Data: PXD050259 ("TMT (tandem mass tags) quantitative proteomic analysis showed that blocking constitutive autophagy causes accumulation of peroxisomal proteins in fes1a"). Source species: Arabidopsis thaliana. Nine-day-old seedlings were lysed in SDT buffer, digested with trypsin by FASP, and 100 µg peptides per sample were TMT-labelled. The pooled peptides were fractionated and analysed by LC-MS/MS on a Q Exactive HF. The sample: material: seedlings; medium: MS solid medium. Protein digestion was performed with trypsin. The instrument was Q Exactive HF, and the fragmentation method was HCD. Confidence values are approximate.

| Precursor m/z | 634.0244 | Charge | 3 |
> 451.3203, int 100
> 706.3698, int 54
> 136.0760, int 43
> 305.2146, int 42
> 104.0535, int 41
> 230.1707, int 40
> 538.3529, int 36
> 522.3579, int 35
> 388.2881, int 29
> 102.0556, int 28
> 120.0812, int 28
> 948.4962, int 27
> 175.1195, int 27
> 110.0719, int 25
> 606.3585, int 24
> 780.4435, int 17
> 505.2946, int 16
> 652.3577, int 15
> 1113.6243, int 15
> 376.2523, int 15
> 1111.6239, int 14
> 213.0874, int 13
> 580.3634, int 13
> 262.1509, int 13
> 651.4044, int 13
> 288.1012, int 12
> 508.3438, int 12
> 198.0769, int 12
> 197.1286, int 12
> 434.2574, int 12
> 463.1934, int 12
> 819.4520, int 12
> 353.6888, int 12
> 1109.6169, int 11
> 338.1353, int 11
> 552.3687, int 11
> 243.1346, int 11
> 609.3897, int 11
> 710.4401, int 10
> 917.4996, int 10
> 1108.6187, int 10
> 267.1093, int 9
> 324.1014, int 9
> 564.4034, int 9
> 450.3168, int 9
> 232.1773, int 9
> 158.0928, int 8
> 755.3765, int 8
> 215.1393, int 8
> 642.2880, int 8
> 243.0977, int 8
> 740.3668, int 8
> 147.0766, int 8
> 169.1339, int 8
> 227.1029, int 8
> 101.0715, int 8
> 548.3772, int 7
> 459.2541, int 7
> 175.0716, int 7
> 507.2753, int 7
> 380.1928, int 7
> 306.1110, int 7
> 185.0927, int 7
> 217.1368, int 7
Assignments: y1 = 451.3203 | y2 = 538.3529 | y3 = 609.3897 | y4 = 710.4401 | b2 = 507.2753 | b4 = 706.3698 | b5 = 819.4520 | b6 = 948.4962 | immonium Q = 101.0715 | immonium E = 102.0556 | cleaved tag = 305.2146
Possible identities:
1) [TMTpro]-SDQAIEIETASK[TMTpro] (prob. 0.99)
Chemical formula: C69[13C]14H140N16[15N]4O29
Monoisotopic mass: 1899.0446 Da
Precursor mass error: +3.6 ppm
Bond coverage: 8 of 11